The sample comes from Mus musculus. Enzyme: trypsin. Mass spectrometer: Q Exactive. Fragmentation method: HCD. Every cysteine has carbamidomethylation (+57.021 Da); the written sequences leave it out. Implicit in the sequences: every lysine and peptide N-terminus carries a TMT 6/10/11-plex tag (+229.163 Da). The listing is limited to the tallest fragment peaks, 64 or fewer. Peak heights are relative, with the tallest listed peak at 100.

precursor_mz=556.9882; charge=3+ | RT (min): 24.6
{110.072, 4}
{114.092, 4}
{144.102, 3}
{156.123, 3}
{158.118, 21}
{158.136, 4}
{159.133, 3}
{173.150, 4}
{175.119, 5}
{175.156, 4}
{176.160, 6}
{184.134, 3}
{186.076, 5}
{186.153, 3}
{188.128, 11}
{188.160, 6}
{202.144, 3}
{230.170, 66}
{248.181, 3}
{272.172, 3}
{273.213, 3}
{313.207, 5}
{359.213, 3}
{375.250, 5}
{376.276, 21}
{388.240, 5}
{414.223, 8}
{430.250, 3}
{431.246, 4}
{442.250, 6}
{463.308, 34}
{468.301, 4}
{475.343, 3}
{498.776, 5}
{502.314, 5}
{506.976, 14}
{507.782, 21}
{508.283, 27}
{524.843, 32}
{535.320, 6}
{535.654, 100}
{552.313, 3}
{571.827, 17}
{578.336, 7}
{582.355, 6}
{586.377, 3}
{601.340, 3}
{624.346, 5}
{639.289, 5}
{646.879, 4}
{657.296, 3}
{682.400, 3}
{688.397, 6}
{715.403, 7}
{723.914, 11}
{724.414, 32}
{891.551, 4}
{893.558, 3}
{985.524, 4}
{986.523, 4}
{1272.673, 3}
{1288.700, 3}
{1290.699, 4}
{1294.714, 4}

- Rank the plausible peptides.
  M[Oxidation]EDIKDSK
Estimated probability: 99%

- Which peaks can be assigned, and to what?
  {"whole tag": 230.170, "y1": 376.276, "b2-CH4SO": 442.250, "y2": 463.308, "y4²⁺": 468.301, "y5²⁺": 524.843, "parent-CH4SO³⁺": 535.654, "y3": 578.336, "y6²⁺": 582.355, "y7²⁺": 646.879}

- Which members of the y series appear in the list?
  y1, y2, y3, y4, y5, y6 and y7.

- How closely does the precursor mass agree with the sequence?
  The calculated m/z equals 556.9864; accordingly, the error equals +3.3 ppm.